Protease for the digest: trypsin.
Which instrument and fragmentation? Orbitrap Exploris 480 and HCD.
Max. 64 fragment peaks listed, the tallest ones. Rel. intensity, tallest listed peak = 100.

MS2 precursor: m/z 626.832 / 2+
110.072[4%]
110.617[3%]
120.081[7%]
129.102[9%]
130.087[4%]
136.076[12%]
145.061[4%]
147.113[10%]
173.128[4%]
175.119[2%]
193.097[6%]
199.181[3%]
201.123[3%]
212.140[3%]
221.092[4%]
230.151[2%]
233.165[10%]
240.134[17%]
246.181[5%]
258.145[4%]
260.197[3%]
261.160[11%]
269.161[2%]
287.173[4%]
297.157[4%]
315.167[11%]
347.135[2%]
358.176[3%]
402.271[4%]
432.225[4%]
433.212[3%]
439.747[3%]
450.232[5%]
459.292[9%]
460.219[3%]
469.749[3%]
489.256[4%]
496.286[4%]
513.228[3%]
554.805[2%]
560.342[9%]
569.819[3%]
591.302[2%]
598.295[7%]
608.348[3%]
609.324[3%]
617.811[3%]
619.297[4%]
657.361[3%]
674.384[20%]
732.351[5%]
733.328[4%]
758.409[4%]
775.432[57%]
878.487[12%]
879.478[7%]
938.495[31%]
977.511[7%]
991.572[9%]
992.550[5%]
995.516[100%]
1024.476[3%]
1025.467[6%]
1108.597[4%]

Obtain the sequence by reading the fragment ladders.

Neutral precursor mass: 1251.649 Da, from m/z 626.832 at charge 2+.

We read the y series from the C-terminus, starting from water plus a proton (19.018):
y1 147.113: +128.095 = K
y2 246.181: +99.068 = V
y? 402.271: +156.090 = a mass that would fit R, or G + V
y? 459.292: +57.021 = G
y? 560.342: +101.050 = T
y? 674.384: +114.042 = N
y? 775.432: +101.048 = T
y? 938.495: +163.063 = Y
y? 995.516: +57.021 = G
y? 1108.597: +113.081 = L/I
Last y ion to MH+: 144.06 = a mass that would fit G + S

With a proton (1.007) as the starting point, the b ladder from the N-terminus reads:
b2 145.061: +144.054 = a mass that would fit G + S
b3 258.145: +113.084 = L/I
b4 315.167: +57.022 = G

Combined: (144.054 Da)LGYTNTG(156.090 Da)VK. These steps give only the mass of each gap. L is written for L/I.

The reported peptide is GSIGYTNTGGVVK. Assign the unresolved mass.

The gap of 144.054 is GS, calculated 144.053.
The gap of 156.090 is GV, calculated 156.090.
Total: 1251.646 Da calculated, 1251.649 Da from the precursor.

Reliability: 0.99
Annotation: y10 = 995.516; y8 = 775.432; y9 = 938.495; y7 = 674.384; b3-H2O = 240.134; imm. Y = 136.076; b4 = 315.167; y1 = 147.113; y1-H2O = 129.102; y5 = 459.292; y6 = 560.342; y10-H2O = 977.511; int(GY-CO) = 193.097; y2 = 246.181; int(SI-CO) = 173.128; b4-H2O = 297.157; y8-NH3 = 758.409; y1-NH3 = 130.087; b2 = 145.061; int(GY) = 221.092; y10-H2O++ = 489.256; y4 = 402.271; b3 = 258.145; a4 = 287.173; y11 = 1108.597; int(SI) = 201.123; b5-H2O = 460.219; y9++ = 469.749; y7-NH3 = 657.361; a3 = 230.151; y11++ = 554.805